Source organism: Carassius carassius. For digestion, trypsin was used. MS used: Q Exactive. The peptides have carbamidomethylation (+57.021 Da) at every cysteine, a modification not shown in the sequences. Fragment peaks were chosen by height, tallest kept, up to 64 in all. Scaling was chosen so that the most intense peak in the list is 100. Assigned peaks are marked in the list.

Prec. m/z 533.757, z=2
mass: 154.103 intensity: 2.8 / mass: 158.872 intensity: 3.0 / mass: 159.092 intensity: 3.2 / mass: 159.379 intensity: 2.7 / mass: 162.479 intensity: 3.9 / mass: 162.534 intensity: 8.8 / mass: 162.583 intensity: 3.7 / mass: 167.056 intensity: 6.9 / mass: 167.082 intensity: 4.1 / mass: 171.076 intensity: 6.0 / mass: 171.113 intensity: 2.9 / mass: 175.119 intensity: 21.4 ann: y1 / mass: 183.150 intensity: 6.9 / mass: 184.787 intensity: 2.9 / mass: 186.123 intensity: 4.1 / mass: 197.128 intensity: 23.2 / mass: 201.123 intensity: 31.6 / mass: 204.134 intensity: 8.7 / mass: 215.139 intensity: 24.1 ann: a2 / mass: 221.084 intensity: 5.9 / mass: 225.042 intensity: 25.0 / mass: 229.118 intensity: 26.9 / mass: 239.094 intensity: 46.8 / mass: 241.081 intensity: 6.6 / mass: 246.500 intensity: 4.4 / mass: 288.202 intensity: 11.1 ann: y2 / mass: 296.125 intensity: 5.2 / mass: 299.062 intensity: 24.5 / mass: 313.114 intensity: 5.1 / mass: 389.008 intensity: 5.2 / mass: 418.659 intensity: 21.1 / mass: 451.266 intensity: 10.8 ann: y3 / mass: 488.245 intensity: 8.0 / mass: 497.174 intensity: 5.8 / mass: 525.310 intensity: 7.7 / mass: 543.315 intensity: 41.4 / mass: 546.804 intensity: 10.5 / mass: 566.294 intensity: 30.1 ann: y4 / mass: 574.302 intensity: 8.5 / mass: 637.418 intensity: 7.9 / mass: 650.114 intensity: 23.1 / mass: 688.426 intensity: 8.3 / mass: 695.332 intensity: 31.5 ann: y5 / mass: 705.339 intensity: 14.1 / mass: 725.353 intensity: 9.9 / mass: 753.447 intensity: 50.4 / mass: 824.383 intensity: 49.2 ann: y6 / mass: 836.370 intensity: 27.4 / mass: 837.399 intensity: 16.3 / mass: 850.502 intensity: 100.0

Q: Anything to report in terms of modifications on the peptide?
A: No reportable modification.

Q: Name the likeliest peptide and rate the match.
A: ELEEDYLR (prob. 99%)